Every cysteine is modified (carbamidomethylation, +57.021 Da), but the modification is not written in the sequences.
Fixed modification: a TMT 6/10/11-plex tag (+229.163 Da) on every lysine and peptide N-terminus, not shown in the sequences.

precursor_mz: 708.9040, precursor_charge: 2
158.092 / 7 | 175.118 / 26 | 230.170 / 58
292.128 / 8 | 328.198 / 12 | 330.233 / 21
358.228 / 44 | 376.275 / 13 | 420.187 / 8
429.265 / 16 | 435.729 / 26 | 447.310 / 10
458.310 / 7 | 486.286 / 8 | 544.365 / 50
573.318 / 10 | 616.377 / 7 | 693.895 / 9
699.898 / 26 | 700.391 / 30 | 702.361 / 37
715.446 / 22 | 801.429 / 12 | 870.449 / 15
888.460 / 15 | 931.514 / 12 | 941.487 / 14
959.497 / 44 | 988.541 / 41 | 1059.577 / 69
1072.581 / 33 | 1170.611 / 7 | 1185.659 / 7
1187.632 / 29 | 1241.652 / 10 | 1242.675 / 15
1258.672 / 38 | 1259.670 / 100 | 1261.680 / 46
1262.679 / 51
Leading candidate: QAGSEVSALLGR 99%
Molecular formula: C57[13C]4H106N17[15N]O20
Theoretical neutral mass: 1415.7935 Da
Mass error: -0.1 ppm
Cleavages seen: 11 of 11
Measured neutral mass: 1415.793 Da
Cleavage: one end was not made by the enzyme
Assigned peaks:
158.092 → y1-17
175.118 → y1
230.170 → intact tag
328.198 → y3-17
330.233 → a1
358.228 → b1
429.265 → b2
458.310 → y4
486.286 → b3
573.318 → b4
616.377 → y6
699.898 → prec-18^2
700.391 → prec-17^2
702.361 → b5
715.446 → y7
801.429 → b6
870.449 → b7-18
888.460 → b7
931.514 → y9
941.487 → b8-18
959.497 → b8
988.541 → y10
1059.577 → y11
1072.581 → b9
1185.659 → b10

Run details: Taxonomy: Felis catus. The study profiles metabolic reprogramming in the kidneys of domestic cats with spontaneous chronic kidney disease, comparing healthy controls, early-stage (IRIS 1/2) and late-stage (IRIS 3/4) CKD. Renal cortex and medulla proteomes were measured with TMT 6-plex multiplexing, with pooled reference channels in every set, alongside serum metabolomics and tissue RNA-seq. Sample conditions: material: kidney cortex. Cleavage enzyme: trypsin. The data come from Orbitrap Fusion Lumos.